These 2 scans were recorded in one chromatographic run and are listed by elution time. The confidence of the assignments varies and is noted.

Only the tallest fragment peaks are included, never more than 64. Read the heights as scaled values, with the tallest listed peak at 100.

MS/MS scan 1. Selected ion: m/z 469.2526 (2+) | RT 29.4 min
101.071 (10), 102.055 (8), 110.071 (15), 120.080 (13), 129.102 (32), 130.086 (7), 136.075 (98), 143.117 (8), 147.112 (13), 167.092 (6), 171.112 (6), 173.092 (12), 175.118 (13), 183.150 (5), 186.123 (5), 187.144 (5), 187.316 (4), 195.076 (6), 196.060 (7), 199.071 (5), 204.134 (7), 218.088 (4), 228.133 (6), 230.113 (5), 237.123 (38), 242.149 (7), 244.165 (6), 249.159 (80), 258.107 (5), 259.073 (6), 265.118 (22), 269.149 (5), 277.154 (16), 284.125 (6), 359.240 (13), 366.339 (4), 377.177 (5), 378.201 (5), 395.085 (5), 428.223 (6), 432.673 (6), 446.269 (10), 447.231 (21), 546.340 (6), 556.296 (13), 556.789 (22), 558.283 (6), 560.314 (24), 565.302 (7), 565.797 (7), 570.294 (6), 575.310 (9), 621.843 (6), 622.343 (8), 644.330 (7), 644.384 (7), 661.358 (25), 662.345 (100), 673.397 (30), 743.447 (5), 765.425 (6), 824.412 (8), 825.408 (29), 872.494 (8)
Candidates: no peptide assigned

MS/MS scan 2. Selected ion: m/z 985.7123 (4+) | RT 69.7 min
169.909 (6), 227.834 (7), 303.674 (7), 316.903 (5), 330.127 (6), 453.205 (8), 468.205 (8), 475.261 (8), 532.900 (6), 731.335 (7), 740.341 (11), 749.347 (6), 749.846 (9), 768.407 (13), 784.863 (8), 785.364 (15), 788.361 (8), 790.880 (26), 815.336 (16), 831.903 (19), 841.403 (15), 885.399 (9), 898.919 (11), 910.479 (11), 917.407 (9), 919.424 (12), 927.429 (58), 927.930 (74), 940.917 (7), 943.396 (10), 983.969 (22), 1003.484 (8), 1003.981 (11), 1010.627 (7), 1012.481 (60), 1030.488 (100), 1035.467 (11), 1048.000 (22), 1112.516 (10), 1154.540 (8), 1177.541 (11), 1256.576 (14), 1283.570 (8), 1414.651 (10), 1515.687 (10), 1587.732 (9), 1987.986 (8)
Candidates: unassigned

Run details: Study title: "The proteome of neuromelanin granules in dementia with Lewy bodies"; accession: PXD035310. The sample was taken from Homo sapiens. Exploratory study of the proteome of neuromelanin granules and the surrounding substantia nigra tissue, isolated by laser microdissection from post-mortem brains of dementia with Lewy bodies cases and healthy controls. Global label-free data-dependent proteomics was validated by targeted parallel reaction monitoring. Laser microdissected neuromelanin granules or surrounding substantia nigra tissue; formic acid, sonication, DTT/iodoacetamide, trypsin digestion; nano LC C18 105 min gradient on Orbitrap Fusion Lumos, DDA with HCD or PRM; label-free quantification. Proteolytic enzyme: trypsin. Acquisition details: instrument Orbitrap Fusion Lumos, fragmentation HCD.